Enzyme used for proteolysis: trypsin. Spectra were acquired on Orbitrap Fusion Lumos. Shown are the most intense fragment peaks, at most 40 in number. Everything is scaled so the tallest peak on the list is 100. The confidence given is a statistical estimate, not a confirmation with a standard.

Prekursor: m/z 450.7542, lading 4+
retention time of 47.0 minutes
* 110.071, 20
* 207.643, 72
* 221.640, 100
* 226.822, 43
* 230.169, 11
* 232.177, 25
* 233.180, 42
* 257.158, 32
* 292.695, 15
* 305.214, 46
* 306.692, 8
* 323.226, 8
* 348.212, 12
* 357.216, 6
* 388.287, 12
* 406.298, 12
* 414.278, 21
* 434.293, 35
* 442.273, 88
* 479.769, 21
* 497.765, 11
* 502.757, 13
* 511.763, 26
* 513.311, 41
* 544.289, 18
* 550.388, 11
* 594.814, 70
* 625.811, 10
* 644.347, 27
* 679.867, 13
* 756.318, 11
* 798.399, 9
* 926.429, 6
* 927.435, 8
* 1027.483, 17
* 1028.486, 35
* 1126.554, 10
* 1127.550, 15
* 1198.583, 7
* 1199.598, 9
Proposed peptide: [+304.2071]-HAVTEASPMVK[+304.2071] with a sodium ion in place of a proton (+21.982 Da); the site is not settled
Estimated confidence: 0.90
Labelled peaks: 550.388 is y(2); 544.289 is y(7)++; 594.814 is y(8)++; 644.347 is y(9)++; 679.867 is y(10)++; 442.273 is b(1); 221.640 is b(1)++; 513.311 is b(2); 257.158 is b(2)++; 306.692 is b(3)++; 357.216 is b(4)++; 511.763 is b(7)++; 625.811 is b(9)++; 434.293 is y(1)-NH3; 348.212 is b(4)-H2O++; 502.757 is b(7)-H2O++; 414.278 is a(1); 110.071 is H immonium; 305.214 is cleaved tag